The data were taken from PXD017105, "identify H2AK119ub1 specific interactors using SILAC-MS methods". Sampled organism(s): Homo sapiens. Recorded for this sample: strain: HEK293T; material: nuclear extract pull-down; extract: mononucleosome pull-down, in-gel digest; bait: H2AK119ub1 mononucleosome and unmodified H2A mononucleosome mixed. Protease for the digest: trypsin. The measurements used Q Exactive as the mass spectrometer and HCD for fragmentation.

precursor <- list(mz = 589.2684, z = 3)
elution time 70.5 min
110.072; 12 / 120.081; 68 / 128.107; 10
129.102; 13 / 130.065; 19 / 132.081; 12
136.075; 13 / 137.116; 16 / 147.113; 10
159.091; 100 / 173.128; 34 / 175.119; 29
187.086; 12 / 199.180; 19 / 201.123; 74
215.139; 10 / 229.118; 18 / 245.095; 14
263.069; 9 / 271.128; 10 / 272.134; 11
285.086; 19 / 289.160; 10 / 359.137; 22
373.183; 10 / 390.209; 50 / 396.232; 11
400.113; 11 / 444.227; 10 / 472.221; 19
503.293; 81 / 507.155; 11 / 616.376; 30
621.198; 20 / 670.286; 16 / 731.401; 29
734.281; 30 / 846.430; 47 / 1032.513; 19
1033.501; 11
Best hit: M[Oxidation]DPM[Oxidation]NIWDDIITNR (firm)
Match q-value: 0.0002; Residues whose order the peaks leave open: M1-D2, P3-M4
Ion assignments:
y1	175.12
y2	289.16
y3	390.21
y4	503.29
y5	616.38
y6	731.40
y7	846.43
y8	1032.51
b2	263.07
b4	507.16
b5	621.20
b6	734.28
y2-NH3	272.13
y3-NH3	373.18
b6-CH4SO	670.29
internal-DI-CO	201.12
internal-IT	215.14
internal-DI	229.12
internal-PM[Oxidation]	245.10
internal-PM[Oxidation]N	359.14
internal-PM[Oxidation]NI	472.22
Imm-W	159.09